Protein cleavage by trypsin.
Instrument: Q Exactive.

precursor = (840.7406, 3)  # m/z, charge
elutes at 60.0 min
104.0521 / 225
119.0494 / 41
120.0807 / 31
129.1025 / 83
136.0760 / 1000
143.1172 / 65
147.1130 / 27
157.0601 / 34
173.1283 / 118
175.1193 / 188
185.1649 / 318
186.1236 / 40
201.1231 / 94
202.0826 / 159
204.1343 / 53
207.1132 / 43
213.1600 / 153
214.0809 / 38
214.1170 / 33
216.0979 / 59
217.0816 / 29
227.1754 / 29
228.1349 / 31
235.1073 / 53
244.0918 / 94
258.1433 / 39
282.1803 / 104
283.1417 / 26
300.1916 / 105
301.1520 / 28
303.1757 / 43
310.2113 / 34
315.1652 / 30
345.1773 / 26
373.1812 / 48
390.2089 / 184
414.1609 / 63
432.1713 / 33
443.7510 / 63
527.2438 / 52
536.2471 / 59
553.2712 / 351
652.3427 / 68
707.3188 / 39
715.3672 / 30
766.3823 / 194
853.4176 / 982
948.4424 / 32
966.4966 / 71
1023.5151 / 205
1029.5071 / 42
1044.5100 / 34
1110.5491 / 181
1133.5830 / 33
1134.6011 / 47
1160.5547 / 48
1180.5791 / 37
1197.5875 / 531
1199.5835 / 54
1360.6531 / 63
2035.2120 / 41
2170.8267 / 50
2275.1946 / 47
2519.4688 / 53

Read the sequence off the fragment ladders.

The precursor at m/z 840.7406 with charge 3+ has a neutral mass of 2519.200 Da.

For the y series, read from the C-terminus and start from water plus a proton (19.018):
y1 175.1193: +156.1015 = R
y2 303.1757: +128.0564 = Q
y3 390.2089: +87.0332 = S
y4 553.2712: +163.0623 = Y
y5 652.3427: +99.0715 = V
y6 766.3823: +114.0396 = N
y7 853.4176: +87.0353 = S
y8 966.4966: +113.0790 = L/I
y9 1023.5151: +57.0185 = G
y10 1110.5491: +87.0340 = S
y11 1197.5875: +87.0384 = S
y12 1360.6531: +163.0656 = Y
The last y ion falls 1159.55 short of MH+, which corresponds to a stretch of undetermined residues

Stepping through the b ions from the N-terminus, beginning from a proton (1.007):
b2 213.1600: +212.1527 = a gap, perhaps L/I + V
b3 300.1916: +87.0316 = S
b 1029.5071: +729.3155 = a stretch of undetermined residues
b 1160.5547: +131.0476 = M

So far the sequence reads {212.1527}S{729.3155}MYSSGLSNVYSQR, with masses in place of the unread parts. Read L as L or I.

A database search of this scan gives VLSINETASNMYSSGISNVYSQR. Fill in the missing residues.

VL weighs 212.152, for the gap of 212.1527.
INETASN weighs 729.329, for the gap of 729.3155.
The peptide's calculated mass is 2519.196 Da.

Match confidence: near certain
Interpreted peaks: y1 at 175.1193 | y2 at 303.1757 | y3 at 390.2089 | y4 at 553.2712 | y5 at 652.3427 | y6 at 766.3823 | y7 at 853.4176 | y8 at 966.4966 | y9 at 1023.5151 | y10 at 1110.5491 | y11 at 1197.5875 | y12 at 1360.6531 | b2 at 213.1600 | b3 at 300.1916 | b10 at 1029.5071 | b11 at 1160.5547 | y3-NH3 at 373.1812 | y4-NH3 at 536.2471 | y11-NH3 at 1180.5791 | b3-H2O at 282.1803 | a2 at 185.1649 | int. LS-CO at 173.1283 | int. NV-CO at 186.1236 | int. LS at 201.1231 | int. SN at 202.0826 | int. NV at 214.1170 | int. SQ at 216.0979 | int. IN at 228.1349 | int. NE at 244.0918 | int. SGI at 258.1433 | int. SNV-H2O at 283.1417 | int. SNV at 301.1520 | int. SIN at 315.1652 | int. SSGI at 345.1773 | immonium M at 104.0521 | immonium Y at 136.0760